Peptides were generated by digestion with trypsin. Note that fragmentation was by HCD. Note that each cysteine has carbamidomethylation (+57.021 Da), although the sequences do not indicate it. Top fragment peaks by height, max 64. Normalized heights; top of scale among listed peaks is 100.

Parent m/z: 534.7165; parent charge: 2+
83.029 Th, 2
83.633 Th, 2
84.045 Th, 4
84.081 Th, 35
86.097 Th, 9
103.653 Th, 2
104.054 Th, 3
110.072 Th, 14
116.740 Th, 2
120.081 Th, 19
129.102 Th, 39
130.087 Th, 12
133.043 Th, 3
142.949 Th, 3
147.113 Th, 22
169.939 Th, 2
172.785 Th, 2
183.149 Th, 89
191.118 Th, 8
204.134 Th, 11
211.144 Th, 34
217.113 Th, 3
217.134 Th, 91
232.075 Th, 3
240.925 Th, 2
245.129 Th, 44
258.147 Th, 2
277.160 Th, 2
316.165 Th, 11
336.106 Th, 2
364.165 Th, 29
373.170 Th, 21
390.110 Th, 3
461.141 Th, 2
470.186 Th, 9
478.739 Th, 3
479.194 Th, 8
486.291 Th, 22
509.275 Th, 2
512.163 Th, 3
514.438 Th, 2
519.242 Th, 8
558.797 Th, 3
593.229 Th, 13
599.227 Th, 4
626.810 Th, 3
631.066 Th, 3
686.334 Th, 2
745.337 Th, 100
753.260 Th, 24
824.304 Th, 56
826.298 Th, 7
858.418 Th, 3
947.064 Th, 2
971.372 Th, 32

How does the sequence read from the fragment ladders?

The precursor has m/z 534.7165 and charge 2+, which gives a neutral mass of 1067.418 Da.

y ladder (C-terminus first), start = water + proton (19.018):
y1 147.113: +128.095 = K
y2 204.134: +57.021 = G
y3 364.165: +160.031 = C(+57.02)
y4 479.194: +115.029 = D
y5 593.229: +114.035 = N
y6 753.260: +160.031 = C(+57.02)
y7 824.304: +71.044 = A
y8 971.372: +147.068 = F
End of the y ladder to MH+: 97.05 = P

The b-ion series, read from the N-terminus, with a start of 1.007 (one proton):
b2 245.129: +244.122 = a gap that may be F + P, or L/I + M (this step gives no order)
b3 316.165: +71.036 = A

The peptide that matches is PFACNDCGK, with a calculated mass of 1067.416 Da.

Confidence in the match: near certain
Explained peaks:
84.081 → immonium K-NH3
120.081 → immonium F
129.102 → y1-H2O
130.087 → y1-NH3
133.043 → immonium C(cam)
147.113 → y1
204.134 → y2
217.134 → a2
232.075 → int. AC
245.129 → b2
316.165 → b3
364.165 → y3
390.110 → int. CND
479.194 → y4
593.229 → y5
753.260 → y6
824.304 → y7
971.372 → y8